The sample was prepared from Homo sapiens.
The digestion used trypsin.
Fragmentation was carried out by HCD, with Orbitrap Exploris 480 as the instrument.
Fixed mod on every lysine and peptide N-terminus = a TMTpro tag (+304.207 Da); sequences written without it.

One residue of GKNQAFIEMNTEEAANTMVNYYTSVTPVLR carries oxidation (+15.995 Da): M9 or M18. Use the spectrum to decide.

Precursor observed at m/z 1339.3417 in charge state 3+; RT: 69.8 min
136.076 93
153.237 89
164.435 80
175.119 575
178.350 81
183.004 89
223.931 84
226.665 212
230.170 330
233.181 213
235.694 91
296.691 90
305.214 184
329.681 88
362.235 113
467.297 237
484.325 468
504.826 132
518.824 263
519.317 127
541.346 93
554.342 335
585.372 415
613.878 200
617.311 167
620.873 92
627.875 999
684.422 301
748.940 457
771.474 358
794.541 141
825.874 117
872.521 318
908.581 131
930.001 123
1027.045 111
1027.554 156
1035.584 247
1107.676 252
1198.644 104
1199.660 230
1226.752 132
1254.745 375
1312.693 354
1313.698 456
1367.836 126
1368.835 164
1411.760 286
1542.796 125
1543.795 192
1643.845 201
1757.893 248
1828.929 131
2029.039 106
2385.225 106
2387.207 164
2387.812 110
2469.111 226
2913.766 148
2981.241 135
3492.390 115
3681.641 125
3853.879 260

Assigned site M9: GKNQAFIEM[Oxidation]NTEEAANTMVNYYTSVTPVLR. Evidence: y13 at 1542.796, y14 at 1643.845 and y16 at 1828.929. Fits M9. Does not fit M18.

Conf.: 0.99
Annotation: y1 +R at 175.12 | y4 +PVL at 484.33 | y5 +T at 585.37 | y7 +SV at 771.47 | y8 +T at 872.52 | y9 +Y at 1035.58 | y10 +Y at 1198.64 | y11 +N at 1312.69 | y12 +V at 1411.76 | y13 +M at 1542.80 | y14 +T at 1643.85 | y15 +N at 1757.89 | y16 +A at 1828.93 | b1 +G at 362.24 | b2 +K at 794.54 | b3 +N at 908.58 | b4 2+ +Q at 518.82 | b5 +A at 1107.68 | b5 2+ at 554.34 | b6 +F at 1254.75 | b6 2+ at 627.88 | b7 +I at 1367.84 | b7 2+ at 684.42 | b8 2+ +E at 748.94 | b11 2+ +M[Oxidation]NT at 930.00 | y4-NH3 at 467.30 | a6 at 1226.75 | imm Y at 136.08 | whole tag at 305.21 | y11 iso1 at 1313.70 | b7 iso1 at 1368.84 | y13 iso1 at 1543.80